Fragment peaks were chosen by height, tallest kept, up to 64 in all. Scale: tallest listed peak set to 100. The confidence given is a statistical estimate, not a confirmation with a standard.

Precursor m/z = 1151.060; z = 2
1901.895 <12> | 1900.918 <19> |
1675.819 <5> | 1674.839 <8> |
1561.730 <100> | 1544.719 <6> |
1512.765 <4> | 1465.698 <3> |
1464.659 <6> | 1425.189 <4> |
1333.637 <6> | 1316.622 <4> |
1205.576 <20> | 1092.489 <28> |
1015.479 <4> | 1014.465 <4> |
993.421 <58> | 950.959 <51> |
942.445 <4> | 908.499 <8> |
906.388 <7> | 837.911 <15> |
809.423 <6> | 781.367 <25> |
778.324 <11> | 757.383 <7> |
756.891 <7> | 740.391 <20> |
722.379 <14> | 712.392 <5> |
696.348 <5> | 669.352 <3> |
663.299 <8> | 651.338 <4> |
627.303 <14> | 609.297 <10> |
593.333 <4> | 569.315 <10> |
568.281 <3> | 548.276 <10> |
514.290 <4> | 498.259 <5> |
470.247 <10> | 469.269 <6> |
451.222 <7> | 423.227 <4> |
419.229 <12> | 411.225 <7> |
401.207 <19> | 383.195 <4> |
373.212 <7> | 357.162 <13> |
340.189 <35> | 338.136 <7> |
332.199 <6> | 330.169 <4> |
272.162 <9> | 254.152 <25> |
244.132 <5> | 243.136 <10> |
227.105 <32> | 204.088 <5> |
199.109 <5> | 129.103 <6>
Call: ASIEPELPMQLVSQDDESGQK (0.99)
Theoretical neutral mass: 2300.0842 Da
Intensity explained: 84%
Backbone bonds with an ion: 15 of 20
Explained peaks: 332.199 -> y(3) | 419.229 -> y(4) | 548.276 -> y(5) | 663.299 -> y(6) | 778.324 -> y(7) | 906.388 -> y(8) | 993.421 -> y(9) | 1092.489 -> y(10) | 1205.576 -> y(11) | 1333.637 -> y(12) | 1561.730 -> y(14) | 781.367 -> y(14)^2 | 837.911 -> y(15)^2 | 1900.918 -> y(17) | 950.959 -> y(17)^2 | 1015.479 -> y(18)^2 | 272.162 -> b(3) | 401.207 -> b(4) | 498.259 -> b(5) | 627.303 -> b(6) | 740.391 -> b(7) | 129.103 -> y(1)-H2O | 1316.622 -> y(12)-NH3 | 1544.719 -> y(14)-NH3 | 942.445 -> y(17)-NH3^2 | 254.152 -> b(3)-H2O | 383.195 -> b(4)-H2O | 609.297 -> b(6)-H2O | 722.379 -> b(7)-H2O | 373.212 -> a(4) | 712.392 -> a(7) | 199.109 -> int EP-CO | 227.105 -> int EP | 243.136 -> int IE | 330.169 -> int SIE | 340.189 -> int IEP | 357.162 -> int PMQ | 470.247 -> int LPMQ | 568.281 -> int PELPM | 569.315 -> int PMQLV | 696.348 -> int PELPMQ

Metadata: Biological source: Homo sapiens. Fragmentation technique: HCD.